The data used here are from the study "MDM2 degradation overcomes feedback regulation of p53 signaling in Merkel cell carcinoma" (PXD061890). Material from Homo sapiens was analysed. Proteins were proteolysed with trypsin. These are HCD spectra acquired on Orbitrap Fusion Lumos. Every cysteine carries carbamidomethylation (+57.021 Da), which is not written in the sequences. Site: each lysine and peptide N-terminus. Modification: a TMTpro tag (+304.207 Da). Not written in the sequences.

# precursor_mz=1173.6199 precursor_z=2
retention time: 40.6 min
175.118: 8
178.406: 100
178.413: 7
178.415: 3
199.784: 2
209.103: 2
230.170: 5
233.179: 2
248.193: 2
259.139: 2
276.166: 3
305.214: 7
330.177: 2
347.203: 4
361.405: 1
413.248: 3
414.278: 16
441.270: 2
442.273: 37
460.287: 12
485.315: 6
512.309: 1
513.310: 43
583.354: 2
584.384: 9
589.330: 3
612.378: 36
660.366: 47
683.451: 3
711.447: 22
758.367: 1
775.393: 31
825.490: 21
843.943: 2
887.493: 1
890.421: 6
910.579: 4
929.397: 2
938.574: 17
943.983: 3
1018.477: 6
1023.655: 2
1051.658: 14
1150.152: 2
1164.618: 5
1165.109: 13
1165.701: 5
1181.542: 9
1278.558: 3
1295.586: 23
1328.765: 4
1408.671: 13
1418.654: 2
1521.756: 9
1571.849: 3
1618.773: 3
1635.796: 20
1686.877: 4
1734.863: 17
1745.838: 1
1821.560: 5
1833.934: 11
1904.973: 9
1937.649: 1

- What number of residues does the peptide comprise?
  Length: 18 residues.

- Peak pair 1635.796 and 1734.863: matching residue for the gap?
  The two peaks differ by 99.067; this matches valine (V), residue mass 99.068.

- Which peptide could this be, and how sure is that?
  HAVVNLINYQDDAELATR
Certainty: 0.99

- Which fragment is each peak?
  * 175.118 = y(1)
* 276.166 = y(2)
* 347.203 = y(3)
* 460.287 = y(4)
* 589.330 = y(5)
* 660.366 = y(6)
* 775.393 = y(7)
* 890.421 = y(8)
* 1018.477 = y(9)
* 1181.542 = y(10)
* 1295.586 = y(11)
* 1408.671 = y(12)
* 1521.756 = y(13)
* 1635.796 = y(14)
* 1734.863 = y(15)
* 1833.934 = y(16)
* 1904.973 = y(17)
* 442.273 = b(1)
* 513.310 = b(2)
* 612.378 = b(3)
* 711.447 = b(4)
* 825.490 = b(5)
* 938.574 = b(6)
* 1051.658 = b(7)
* 1165.701 = b(8)
* 1328.765 = b(9)
* 1571.849 = b(11)
* 1686.877 = b(12)
* 843.943 = b(12)^2
* 943.983 = b(14)^2
* 259.139 = y(2)-17
* 330.177 = y(3)-17
* 758.367 = y(7)-17
* 1278.558 = y(11)-17
* 1618.773 = y(14)-17
* 414.278 = a(1)
* 485.315 = a(2)
* 584.384 = a(3)
* 683.451 = a(4)
* 910.579 = a(6)
* 1164.618 = precursor-18^2
* 1165.109 = precursor-17^2
* 305.214 = intact tag

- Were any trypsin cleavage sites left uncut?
  None were missed.

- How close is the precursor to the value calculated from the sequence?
  The calculated m/z equals 1173.6223; accordingly, the error equals -2.0 ppm.

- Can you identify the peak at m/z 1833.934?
  It is y(16) at m/z 1833.934: the last 16 residues (VVNLINYQDDAELATR), charge 1+.

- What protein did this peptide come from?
  Catenin beta-1 (CTNNB1, P35222), residues 134 to 151.